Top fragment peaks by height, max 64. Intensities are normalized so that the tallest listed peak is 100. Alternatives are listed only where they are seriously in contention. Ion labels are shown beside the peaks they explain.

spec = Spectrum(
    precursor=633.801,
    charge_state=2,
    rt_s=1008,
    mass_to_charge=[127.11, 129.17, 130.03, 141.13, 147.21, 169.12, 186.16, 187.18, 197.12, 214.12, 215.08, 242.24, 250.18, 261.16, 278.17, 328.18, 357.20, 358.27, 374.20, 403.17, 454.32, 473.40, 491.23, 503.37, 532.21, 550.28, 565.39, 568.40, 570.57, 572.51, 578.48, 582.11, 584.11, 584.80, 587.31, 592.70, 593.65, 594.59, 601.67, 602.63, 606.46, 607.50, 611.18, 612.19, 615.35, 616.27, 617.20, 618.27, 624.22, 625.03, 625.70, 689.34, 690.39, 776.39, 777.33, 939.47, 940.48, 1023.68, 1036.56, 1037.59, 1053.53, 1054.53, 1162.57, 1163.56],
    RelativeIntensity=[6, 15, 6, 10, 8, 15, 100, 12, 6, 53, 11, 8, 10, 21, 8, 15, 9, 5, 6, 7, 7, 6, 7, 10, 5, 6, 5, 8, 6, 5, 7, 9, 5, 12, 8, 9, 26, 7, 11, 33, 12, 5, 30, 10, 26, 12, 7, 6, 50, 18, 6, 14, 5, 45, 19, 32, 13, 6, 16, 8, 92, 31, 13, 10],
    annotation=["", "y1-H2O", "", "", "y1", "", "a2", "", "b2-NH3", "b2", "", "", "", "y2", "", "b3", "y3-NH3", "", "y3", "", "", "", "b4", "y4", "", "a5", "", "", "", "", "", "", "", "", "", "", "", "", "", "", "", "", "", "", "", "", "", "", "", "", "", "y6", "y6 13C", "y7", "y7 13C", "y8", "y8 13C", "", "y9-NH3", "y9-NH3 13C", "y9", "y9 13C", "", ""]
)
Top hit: NVNYSADEINK, 99%
Modified residues: none | Chemical formula: C53H83N15O21 | Cleavages seen: 8 of 10 | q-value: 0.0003 | Source protein: Beta-xylanase (Ccel_2320, B8I5C0) | Residues: 983-993 | Measured neutral mass: 1265.587 Da

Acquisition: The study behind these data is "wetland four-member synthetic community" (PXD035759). The sample: organism: Ruminiclostridium cellulolyticum + Desulfovibrio vulgaris + Methanospirillum hungatei + Methanosaeta concilii; strain: H10 + Hildenborough + JF-1 + GP6; material: cells (quad-culture cell pellet); medium: modified VM medium with 10 g/L cellulose. The proteins underwent trypsin digestion. Fragmentation: HCD; instrument: LTQ Orbitrap Elite. MS2 resolution: low (0.5 m/z tolerance).